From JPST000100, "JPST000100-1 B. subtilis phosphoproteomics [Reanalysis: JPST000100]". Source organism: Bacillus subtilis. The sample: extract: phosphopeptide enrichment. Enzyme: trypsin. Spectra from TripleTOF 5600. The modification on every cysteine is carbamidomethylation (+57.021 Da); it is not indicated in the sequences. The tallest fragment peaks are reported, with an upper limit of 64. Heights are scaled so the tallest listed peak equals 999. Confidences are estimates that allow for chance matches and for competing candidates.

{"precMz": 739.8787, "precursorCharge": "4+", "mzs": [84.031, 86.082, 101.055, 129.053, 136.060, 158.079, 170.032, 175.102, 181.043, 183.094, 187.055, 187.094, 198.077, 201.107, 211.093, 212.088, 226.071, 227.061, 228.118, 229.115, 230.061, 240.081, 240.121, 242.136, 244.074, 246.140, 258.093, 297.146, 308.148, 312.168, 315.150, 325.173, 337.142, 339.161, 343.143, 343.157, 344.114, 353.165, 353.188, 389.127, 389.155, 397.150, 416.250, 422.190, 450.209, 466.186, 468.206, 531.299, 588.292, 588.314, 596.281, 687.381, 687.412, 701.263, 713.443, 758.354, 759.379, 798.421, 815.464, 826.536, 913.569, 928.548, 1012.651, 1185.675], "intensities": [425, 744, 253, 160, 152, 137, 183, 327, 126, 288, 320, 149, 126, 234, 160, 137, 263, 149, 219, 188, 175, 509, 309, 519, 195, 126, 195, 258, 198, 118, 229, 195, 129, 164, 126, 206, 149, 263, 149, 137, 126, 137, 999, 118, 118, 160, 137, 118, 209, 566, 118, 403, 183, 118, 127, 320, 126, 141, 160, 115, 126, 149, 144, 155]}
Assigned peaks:
531.299 → y5
588.314 → y6 +G
687.381 → y7 +V
928.548 → y9 +IQ
1185.675 → y12 +GTV
353.188 → b3 +[-17.0265]-QQI
758.354 → b6 +QNY
798.421 → y8-NH3
Sequences that fit:
* [-17.0265]-QQIQNYQSDIEVQDVGTVIQVGDGIAR: 0.60
* other: 0.40